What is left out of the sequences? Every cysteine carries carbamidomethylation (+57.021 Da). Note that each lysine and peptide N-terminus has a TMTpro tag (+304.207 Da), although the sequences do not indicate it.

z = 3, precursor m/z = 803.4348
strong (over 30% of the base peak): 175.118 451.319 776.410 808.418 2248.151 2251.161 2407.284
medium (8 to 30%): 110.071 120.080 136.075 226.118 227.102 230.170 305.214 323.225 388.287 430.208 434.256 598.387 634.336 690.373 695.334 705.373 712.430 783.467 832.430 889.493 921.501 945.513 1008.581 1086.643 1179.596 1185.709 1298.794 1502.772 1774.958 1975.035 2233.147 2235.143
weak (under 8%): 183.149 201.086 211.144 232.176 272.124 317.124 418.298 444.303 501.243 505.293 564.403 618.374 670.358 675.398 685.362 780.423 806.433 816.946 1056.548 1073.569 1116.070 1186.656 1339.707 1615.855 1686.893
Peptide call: EAEAAIYH(+15.99)LQLFEELRR, 75%
Ions assigned: Imm-H 110.071 | Imm-F 120.080 | Imm-Y 136.075 | y1 175.118 | internal AE 201.086 | internal AEA 272.124 | cleaved tag 305.214 | internal YH(+15.99) 317.124 | internal IYH(+15.99) 430.208 | b1 434.256 | y3 444.303 | internal AIYH(+15.99) 501.243 | b2 505.293 | b3 634.336 | y10-NH3++ 670.358 | y5-NH3 685.362 | b4 705.373 | b5 776.410 | b11++ 780.423 | y12++ 816.946 | y6-NH3 832.430 | b6 889.493 | y7-NH3 945.513 | y8-NH3 1073.569 | y9-NH3 1186.656 | y10-NH3 1339.707 | y11-NH3 1502.772 | y12-NH3 1615.855 | y13-NH3 1686.893 | y14 1774.958 | y16 1975.035

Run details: Sample from Mus musculus. Recorded for this sample: material: chondrocytes; extract: total protein (unenriched); fraction: 03. The proteins were cleaved with trypsin. The measurements were made on Orbitrap Fusion Lumos.